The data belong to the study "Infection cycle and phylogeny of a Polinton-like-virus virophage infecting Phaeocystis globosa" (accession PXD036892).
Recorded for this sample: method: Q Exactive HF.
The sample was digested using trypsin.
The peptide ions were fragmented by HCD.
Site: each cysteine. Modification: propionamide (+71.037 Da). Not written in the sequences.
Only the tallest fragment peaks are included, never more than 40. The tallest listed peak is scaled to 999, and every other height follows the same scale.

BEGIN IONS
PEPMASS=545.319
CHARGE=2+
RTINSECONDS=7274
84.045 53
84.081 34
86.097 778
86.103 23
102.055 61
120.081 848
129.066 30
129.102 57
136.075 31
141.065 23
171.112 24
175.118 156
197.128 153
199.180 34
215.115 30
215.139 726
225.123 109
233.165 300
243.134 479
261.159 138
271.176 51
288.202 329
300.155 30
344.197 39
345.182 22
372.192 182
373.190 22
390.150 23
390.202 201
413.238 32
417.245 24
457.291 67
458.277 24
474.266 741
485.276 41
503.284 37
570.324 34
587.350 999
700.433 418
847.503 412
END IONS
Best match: ELFILGEIR (near certain)
Modifications: none; Monoisotopic mass: 1088.6230 Da; Share of listed intensity explained: 92%; Bond coverage: 7 of 8
Annotated peaks: 175.118 (y1), 288.202 (y2), 417.245 (y3), 474.266 (y4), 587.350 (y5), 700.433 (y6), 847.503 (y7), 243.134 (b2), 390.202 (b3), 503.284 (b4), 271.176 (y2-NH3), 570.324 (y5-NH3), 225.123 (b2-H2O), 372.192 (b3-H2O), 485.276 (b4-H2O), 102.055 (a1), 215.139 (a2), 171.112 (LG internal), 233.165 (LF-CO internal), 261.159 (LF internal), 300.155 (LGE internal), 413.238 (ILGE internal), 84.045 (imm E-H2O), 86.097 (imm L/I), 120.081 (imm F)